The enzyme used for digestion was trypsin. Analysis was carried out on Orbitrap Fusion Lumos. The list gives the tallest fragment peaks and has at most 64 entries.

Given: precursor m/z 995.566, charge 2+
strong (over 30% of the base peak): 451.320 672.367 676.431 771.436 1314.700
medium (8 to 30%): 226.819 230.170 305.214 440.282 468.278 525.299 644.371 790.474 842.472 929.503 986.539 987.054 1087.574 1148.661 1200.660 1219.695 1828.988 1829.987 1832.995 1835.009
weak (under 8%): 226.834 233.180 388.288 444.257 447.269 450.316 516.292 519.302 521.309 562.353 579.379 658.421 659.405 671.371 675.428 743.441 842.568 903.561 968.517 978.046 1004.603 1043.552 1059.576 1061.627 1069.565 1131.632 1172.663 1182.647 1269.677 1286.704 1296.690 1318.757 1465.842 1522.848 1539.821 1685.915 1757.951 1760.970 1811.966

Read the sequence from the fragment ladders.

The precursor's neutral mass is 1989.117 Da, given m/z 995.566 and charge 2+.

The y series goes from the C-terminus, and its starting value is water plus a proton (19.018):
y1 451.320: +432.302 = K(+304.21)
y2 579.379: +128.059 = Q
y3 676.431: +97.052 = P
y4 790.474: +114.043 = N
y5 903.561: +113.087 = L/I
y6 1004.603: +101.042 = T
y7 1061.627: +57.024 = G
y8 1148.661: +87.034 = S
y9 1219.695: +71.034 = A
y10 1318.757: +99.062 = V
y11 1465.842: +147.085 = F
y12 1522.848: +57.006 = G
MH+ - last y ion: 467.28 = Y with the terminal +304.21

In the b series, reading runs from the N-terminus and begins at a proton (1.007):
b1 468.278: +467.271 = Y with the terminal +304.21
b2 525.299: +57.021 = G
b3 672.367: +147.068 = F
b4 771.436: +99.069 = V
b5 842.472: +71.036 = A
b6 929.503: +87.031 = S
b8 1087.574: +158.071 = a gap that could be A + S, or G + T
b9 1200.660: +113.086 = L/I
b10 1314.700: +114.040 = N
b12 1539.821: +225.121 = a gap that could be P + Q
Subtract the last b ion from the whole peptide (MH+, less water): 432.29 = K(+304.21)

Record: peptide [TMTpro]-YGFVASGTLNPQK[TMTpro], matched; mass 1989.118 Da, calculated. Note that the steps do not separate L from I.

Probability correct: 0.99
Marked peaks: 676.431 -> y3, 1314.700 -> b10, 771.436 -> b4, 672.367 -> b3, 451.320 -> y1, 468.278 -> b1, 842.472 -> b5, 790.474 -> y4, 1087.574 -> b8, 1219.695 -> y9, 525.299 -> b2, 987.054 -> precursor-NH3^2, 1148.661 -> y8, 1200.660 -> b9, 644.371 -> a3, 305.214 -> cleaved tag, 929.503 -> b6, 440.282 -> a1, 903.561 -> y5, 1522.848 -> y12, 743.441 -> a4, 1061.627 -> y7, 1069.565 -> b8-H2O, 579.379 -> y2, 1182.647 -> b9-H2O, 1286.704 -> a10, 1318.757 -> y10, 1004.603 -> y6, 1059.576 -> a8, 1296.690 -> b10-H2O, 1539.821 -> b12, 1172.663 -> a9, 658.421 -> y3-H2O, 562.353 -> y2-NH3, 1131.632 -> y8-NH3, 968.517 -> b7-H2O, 1465.842 -> y11, 659.405 -> y3-NH3